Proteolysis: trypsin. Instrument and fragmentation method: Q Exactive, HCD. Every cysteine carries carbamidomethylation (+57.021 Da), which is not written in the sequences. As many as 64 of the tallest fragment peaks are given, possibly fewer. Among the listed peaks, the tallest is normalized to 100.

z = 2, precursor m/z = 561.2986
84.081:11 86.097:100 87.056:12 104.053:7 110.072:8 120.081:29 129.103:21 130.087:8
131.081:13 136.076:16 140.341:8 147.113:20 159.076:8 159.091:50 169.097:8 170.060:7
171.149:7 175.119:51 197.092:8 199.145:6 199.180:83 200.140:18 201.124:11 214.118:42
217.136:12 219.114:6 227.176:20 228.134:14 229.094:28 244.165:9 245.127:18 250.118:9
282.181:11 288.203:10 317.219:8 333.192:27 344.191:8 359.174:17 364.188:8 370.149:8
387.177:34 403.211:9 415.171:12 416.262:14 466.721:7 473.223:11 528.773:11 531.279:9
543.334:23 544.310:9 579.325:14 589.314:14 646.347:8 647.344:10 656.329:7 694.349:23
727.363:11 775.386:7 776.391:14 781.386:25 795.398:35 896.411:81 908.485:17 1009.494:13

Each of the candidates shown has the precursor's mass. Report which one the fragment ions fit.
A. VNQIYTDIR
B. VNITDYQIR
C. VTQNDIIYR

Candidate B: VNITDYQIR.

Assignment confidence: very likely, 90%
Peak labels: 86.097 = Imm-L/I, 87.056 = Imm-N, 136.076 = Imm-Y, 175.119 = y(1), 197.092 = b(2)-17, 214.118 = b(2), 288.203 = y(2), 416.262 = y(3), 579.325 = y(4), 694.349 = y(5), 795.398 = y(6), 908.485 = y(7)